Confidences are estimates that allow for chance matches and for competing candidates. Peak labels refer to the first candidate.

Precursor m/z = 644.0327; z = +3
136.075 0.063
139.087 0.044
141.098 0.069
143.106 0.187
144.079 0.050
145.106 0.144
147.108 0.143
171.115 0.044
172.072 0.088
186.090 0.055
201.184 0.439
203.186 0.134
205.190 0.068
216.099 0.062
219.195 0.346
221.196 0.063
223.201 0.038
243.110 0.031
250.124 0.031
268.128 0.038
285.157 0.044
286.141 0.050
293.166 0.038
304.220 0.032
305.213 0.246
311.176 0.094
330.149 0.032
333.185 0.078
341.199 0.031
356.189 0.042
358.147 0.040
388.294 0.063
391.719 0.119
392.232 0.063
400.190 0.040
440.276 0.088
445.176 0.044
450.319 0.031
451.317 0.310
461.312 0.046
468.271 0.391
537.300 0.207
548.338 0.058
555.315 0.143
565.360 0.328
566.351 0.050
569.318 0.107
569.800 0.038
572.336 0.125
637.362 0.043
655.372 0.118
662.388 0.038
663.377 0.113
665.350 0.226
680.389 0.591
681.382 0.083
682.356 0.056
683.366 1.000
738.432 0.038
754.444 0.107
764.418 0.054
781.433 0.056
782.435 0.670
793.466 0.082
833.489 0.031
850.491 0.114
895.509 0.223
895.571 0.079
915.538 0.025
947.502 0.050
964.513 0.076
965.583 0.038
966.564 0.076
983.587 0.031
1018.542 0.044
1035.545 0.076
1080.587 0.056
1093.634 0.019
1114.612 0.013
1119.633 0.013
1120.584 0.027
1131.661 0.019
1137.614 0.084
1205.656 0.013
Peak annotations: 136.075 = immonium Y | 172.072 = internal NG | 216.099 = internal SQ | 243.110 = internal ANG | 285.157 = internal NGL | 286.141 = internal GLD | 305.213 = tag ion | 440.276 = a1 | 451.317 = y1 | 468.271 = b1 | 537.300 = b2-H2O | 548.338 = y2-NH3 | 555.315 = b2 | 565.360 = y2 | 655.372 = a3 | 662.388 = y3-H2O | 665.350 = b3-H2O | 680.389 = y3 | 683.366 = b3 | 754.444 = a4 | 764.418 = b4-H2O | 782.435 = b4 | 793.466 = y4 | 850.491 = y5 | 895.509 = b5 | 947.502 = y6-NH3 | 966.564 = b6 | 1018.542 = y7-NH3 | 1080.587 = b7 | 1120.584 = b8-NH3 | 1137.614 = b8
Candidates, best first:
- (+304.21)-YSQVLANGLDNK(+304.21) (0.99)
Chemical formula: C71[13C]14H140N22[15N]2O26
Precursor mass error: -0.9 ppm
Explained intensity: 60%
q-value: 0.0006
Protein: Small ribosomal subunit protein uS13 (RPS18, P62269)
Species: Homo sapiens
Order not shown by the fragments: none

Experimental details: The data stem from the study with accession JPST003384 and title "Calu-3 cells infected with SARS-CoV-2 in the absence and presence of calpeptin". The sample was taken from Homo sapiens. Enzyme: trypsin. The data come from TripleTOF 5600.